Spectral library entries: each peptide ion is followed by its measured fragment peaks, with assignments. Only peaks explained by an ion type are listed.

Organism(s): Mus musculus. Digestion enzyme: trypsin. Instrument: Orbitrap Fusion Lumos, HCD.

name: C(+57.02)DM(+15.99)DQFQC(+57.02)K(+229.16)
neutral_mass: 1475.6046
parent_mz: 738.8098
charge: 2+
mz: [120.081, 133.043, 230.170, 244.092, 248.070, 258.054, 263.069, 276.065, 359.102, 376.276, 378.096, 391.128, 405.089, 423.100, 474.129, 520.117, 536.306, 538.127, 602.187, 646.354, 647.338, 648.174, 664.364, 666.186, 794.406, 811.432, 922.464, 939.491, 1037.491, 1054.517, 1137.554]
intensity: [3, 13, 31, 7, 5, 5, 12, 30, 21, 52, 6, 8, 5, 20, 11, 8, 100, 19, 6, 8, 38, 4, 81, 4, 6, 88, 30, 23, 5, 26, 7]
assignment: ["imm. F", "a1", "tag ion", "int(DQ)", "a2", "b2-H2O", "int(DM(+15.99))", "b2", "b3-CH4SO", "y1", "int(DM(+15.99)D)", "int(M(+15.99)DQ)", "b3-H2O", "b3", "b4-CH4SO", "b4-H2O", "y2", "b4", "b5-CH4SO", "y3-H2O", "y3-NH3", "b5-H2O", "y3", "b5", "y4-NH3", "y4", "y5-NH3", "y5", "y6-NH3", "y6", "y7-CH4SO"]
Assignment confidence: confident

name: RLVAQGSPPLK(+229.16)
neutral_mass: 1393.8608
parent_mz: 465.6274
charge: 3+
mz: [183.149, 200.103, 211.144, 230.170, 253.166, 270.193, 284.682, 293.710, 341.266, 342.236, 352.234, 369.261, 376.276, 412.303, 423.272, 440.298, 489.360, 540.362, 551.330, 568.357, 586.413, 597.383, 608.352, 625.378, 683.465, 684.415, 694.399, 712.410]
intensity: [8, 3, 4, 21, 5, 3, 2, 30, 6, 23, 2, 15, 63, 9, 2, 27, 46, 6, 4, 11, 100, 13, 5, 28, 26, 64, 23, 25]
assignment: ["int(PL-CO)", "int(AQ)", "int(PL)", "tag ion", "b2-NH3", "b2", "b5(2+)", "y3(2+)", "a3", "y4(2+)", "b3-NH3", "b3", "y1", "a4", "b4-NH3", "b4", "y2", "a5", "b5-NH3", "b5", "y3", "a6", "b6-NH3", "b6", "y4", "a7", "b7-H2O", "b7"]
Assignment confidence: confident

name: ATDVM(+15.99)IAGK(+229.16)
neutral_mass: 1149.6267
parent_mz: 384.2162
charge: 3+
mz: [145.097, 155.082, 173.092, 187.108, 215.103, 217.082, 230.170, 233.132, 247.111, 261.127, 270.109, 288.119, 298.140, 316.151, 332.164, 359.193, 362.138, 369.177, 376.276, 387.188, 433.297, 463.186, 470.225, 504.334, 506.229, 516.212, 534.223, 583.309, 617.418, 700.455]
intensity: [9, 5, 5, 15, 7, 7, 19, 10, 5, 3, 20, 24, 6, 8, 2, 15, 10, 5, 14, 12, 100, 4, 5, 46, 1, 4, 4, 2, 10, 3]
assignment: ["a2", "b2-H2O", "b2", "int(DV-CO)", "int(DV)", "int(TD)", "tag ion", "int(M(+15.99)I-CO)", "int(VM(+15.99))", "int(M(+15.99)I)", "b3-H2O", "b3", "int(TDV-H2O)", "int(TDV)", "int(M(+15.99)IA)", "a4", "int(DVM(+15.99))", "b4-H2O", "y1", "b4", "y2", "int(TDVM(+15.99))", "b5-CH4SO", "y3", "a5", "b5-H2O", "b5", "b6-CH4SO", "y4", "y5-CH4SO"]
Assignment confidence: confident

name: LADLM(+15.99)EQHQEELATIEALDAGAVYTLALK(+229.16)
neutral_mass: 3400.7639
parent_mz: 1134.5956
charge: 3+
mz: [157.133, 185.128, 187.144, 215.139, 230.170, 243.134, 300.156, 314.171, 315.130, 344.182, 376.276, 415.219, 489.360, 560.397, 606.272, 661.788, 670.794, 673.481, 727.336, 762.854, 774.529, 804.373, 804.874, 813.377, 890.436, 919.582, 937.592, 954.435, 1018.495, 1036.661, 1082.495, 1107.698, 1147.541, 1164.719, 1211.535, 1235.757, 1276.581, 1323.565, 1340.580, 1350.784, 1389.666, 1453.664, 1460.703, 1524.700, 1607.738]
intensity: [9, 9, 16, 17, 27, 10, 23, 9, 10, 10, 88, 10, 77, 83, 11, 6, 53, 41, 24, 12, 60, 28, 36, 15, 7, 8, 100, 12, 8, 48, 13, 20, 7, 52, 17, 23, 15, 6, 44, 27, 13, 25, 13, 26, 17]
assignment: ["a2", "b2", "int(TI-CO)", "int(TI)", "tag ion", "int(EL)", "b3", "int(ELA)", "int(DAGA)", "int(TIE)", "y1", "int(ELAT)", "y2", "y3", "b10(2+)", "b11-H2O(2+)", "b11(2+)", "y4", "b12(2+)", "b13(2+)", "y5", "b14-H2O(2+)", "b14-H2O(2+) iso1", "b14(2+)", "b8-CH4SO", "y6-H2O", "y6", "b8", "b9-CH4SO", "y7", "b9", "y8", "b10-CH4SO", "y9", "b10", "y10", "b11-CH4SO", "b11-NH3", "b11", "y11", "b12-CH4SO", "b12", "b13-CH4SO", "b13", "b14-H2O"]
Assignment confidence: confident

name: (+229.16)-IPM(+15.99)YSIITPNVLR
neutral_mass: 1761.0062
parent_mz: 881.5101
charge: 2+
mz: [136.076, 175.119, 230.170, 311.172, 315.259, 343.254, 484.288, 581.341, 598.367, 682.389, 699.415, 773.440, 812.499, 849.511, 886.524, 925.583, 950.522, 999.609, 1012.614, 1100.656, 1158.650, 1164.654, 1175.677, 1258.713, 1311.742, 1355.768, 1419.764]
intensity: [2, 7, 80, 4, 40, 35, 2, 5, 10, 4, 6, 3, 9, 18, 4, 6, 3, 2, 10, 4, 2, 2, 14, 6, 10, 100, 4]
assignment: ["imm. Y", "y1", "tag ion", "int(PNV)", "a1", "b1", "y4-NH3", "y5-NH3", "y5", "y6-NH3", "y6", "b5-CH4SO", "y7", "precursor-CH4SO(2+)", "b6-CH4SO", "y8", "b6", "b7-CH4SO", "y9", "b8-CH4SO", "y10-NH3", "b8", "y10", "y11-CH4SO", "b10-CH4SO", "y12-CH4SO", "y12"]
Assignment confidence: confident